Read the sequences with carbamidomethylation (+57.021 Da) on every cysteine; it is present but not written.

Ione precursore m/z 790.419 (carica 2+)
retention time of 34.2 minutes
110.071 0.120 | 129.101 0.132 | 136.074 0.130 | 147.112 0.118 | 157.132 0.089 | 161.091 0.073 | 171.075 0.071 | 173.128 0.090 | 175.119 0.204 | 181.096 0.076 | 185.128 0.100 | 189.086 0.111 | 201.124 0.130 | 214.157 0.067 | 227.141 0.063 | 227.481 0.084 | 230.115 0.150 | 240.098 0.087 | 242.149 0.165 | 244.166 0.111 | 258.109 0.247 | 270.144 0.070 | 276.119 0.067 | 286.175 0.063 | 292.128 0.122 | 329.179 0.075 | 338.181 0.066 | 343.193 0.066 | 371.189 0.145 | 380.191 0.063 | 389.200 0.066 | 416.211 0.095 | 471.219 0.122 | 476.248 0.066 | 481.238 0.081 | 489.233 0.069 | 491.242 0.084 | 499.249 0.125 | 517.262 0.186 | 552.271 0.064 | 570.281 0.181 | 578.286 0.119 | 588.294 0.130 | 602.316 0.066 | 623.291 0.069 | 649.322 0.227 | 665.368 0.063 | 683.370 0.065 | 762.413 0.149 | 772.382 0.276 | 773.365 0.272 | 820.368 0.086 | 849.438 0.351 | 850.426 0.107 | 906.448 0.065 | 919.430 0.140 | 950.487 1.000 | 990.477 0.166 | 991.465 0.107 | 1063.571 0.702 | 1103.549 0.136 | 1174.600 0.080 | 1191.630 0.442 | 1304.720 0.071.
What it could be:
1. TSSLQITSLANSTTR (99%)
Formula: C64H114N20O26
Bond coverage: 10 of 14
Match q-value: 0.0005
Order not fixed by the main ion series: T1-S2, N11-T14
Peaks accounted for:
- y1 +R, 175.12
- y5, 578.29
- y6 +A, 649.32
- y7 +L, 762.41
- y8 +S, 849.44
- y9 +T, 950.49
- y10 +I, 1063.57
- y11 +Q, 1191.63
- y12 +L, 1304.72
- b2 +TS, 189.09
- b3 +S, 276.12
- b4 +L, 389.20
- b5 +Q, 517.26
- y11-NH3, 1174.60
- b2-H2O, 171.08
- b3-H2O, 258.11
- b4-H2O, 371.19
- b5-H2O, 499.25
- a2, 161.09
- int(LA-CO), 157.13
- int(SL-CO), 173.13
- int(LA), 185.13
- int(SL), 201.12
- int(LQ-CO), 214.16
- int(LQ), 242.15
- int(SLQ), 329.18
- int(SSLQ), 416.21

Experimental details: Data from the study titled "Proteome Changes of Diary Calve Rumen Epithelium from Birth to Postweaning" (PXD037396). The sample derives from Bos taurus. Sample conditions: strain: Holstein; material: rumen epithelium. Peptides were produced with trypsin as the protease. The spectra come from Q Exactive HF, and fragmentation was by HCD.